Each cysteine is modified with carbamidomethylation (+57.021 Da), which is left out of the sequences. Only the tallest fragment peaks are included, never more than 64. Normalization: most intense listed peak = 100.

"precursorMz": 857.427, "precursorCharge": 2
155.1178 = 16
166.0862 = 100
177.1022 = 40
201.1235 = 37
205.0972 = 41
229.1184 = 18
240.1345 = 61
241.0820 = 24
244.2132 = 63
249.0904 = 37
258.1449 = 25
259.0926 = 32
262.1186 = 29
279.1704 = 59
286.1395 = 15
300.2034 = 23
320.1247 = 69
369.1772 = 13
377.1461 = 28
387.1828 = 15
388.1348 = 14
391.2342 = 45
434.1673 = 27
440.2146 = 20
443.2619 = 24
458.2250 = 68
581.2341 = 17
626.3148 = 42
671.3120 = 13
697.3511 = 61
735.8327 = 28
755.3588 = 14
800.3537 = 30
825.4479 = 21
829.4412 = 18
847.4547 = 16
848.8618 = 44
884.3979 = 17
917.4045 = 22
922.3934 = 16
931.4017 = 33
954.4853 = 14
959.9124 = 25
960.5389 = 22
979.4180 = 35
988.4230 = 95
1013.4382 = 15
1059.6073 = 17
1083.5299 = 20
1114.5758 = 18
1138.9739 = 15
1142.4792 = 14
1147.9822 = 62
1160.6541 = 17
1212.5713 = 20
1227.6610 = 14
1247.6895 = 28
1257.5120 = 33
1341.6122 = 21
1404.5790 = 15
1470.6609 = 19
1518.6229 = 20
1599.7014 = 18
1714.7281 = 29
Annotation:
* 391.2342 = y3
* 847.4547 = y7
* 960.5389 = y8
* 1059.6073 = y9
* 1160.6541 = y10
* 1247.6895 = y11
* 249.0904 = b2
* 320.1247 = b3
* 829.4412 = y7-H2O
Sequences that fit:
1. M(ox)TAM(ox)STVLDIVEPFK	fairly high
Modified residues: oxidation on M1 and oxidation on M4 | Formula: C75H124N16O25S2 | Protein's organism: Entamoeba histolytica | Order taken from the database: M1-T2, D9-E12, P13-K15

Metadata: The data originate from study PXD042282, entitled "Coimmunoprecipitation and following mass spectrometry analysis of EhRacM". Sample from Entamoeba histolytica HM-1:IMSS. The sample: strain: HM-1:IMSS; material: trophozoites; genotype: empty vector (pEhEx-HA mock); treatment: DSP crosslinking; medium: BIS medium; extract: anti-HA co-immunoprecipitation eluate. Digested with trypsin. The instrument was Orbitrap Fusion Lumos.